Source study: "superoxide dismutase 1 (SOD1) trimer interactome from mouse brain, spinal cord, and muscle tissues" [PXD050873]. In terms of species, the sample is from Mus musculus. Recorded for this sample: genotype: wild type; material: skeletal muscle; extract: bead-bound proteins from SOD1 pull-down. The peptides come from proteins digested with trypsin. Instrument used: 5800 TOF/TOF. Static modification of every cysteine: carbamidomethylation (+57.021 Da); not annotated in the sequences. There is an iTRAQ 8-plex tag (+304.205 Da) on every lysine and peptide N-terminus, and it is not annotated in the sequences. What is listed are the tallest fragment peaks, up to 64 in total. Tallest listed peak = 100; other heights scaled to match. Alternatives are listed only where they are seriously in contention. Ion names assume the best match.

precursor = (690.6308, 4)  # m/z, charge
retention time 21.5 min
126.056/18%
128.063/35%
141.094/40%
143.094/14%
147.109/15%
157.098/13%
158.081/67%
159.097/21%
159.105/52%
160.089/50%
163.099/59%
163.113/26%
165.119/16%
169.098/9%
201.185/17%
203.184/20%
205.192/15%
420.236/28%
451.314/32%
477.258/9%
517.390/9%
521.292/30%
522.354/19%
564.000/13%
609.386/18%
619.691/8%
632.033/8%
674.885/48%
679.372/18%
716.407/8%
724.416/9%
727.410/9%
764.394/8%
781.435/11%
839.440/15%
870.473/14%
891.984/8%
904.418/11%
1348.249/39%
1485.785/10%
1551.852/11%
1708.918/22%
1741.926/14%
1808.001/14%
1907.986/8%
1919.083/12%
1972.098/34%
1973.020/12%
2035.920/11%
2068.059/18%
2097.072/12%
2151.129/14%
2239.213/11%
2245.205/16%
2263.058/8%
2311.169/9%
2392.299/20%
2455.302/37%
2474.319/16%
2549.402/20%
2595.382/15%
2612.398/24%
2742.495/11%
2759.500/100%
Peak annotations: 451.314 = y1, 522.354 = y2, 609.386 = y3, 724.416 = y4, 839.440 = y5, 2239.213 = y14, 420.236 = b1, 521.292 = b2, 781.435 = b8++, 1708.918 = b9, 1808.001 = b10, 679.372 = b12+++, 2151.129 = b13, 1972.098 = b12-CH4SO, 2759.500 = precursor
Putative IDs:
1. DTPPKREEM[Oxidation]VLDDSAK, confident, 98%
Molecular formula: C97[13C]21H199N30[15N]3O39S; Error: +0.1 ppm; Share of listed intensity explained: 28%; Backbone bonds with an ion: 10 of 15; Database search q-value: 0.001; Source protein: Sarcoplasmic/endoplasmic reticulum calcium ATPase 1 (Atp2a1, Q8R429); Residues the ladder does not order: P3-E8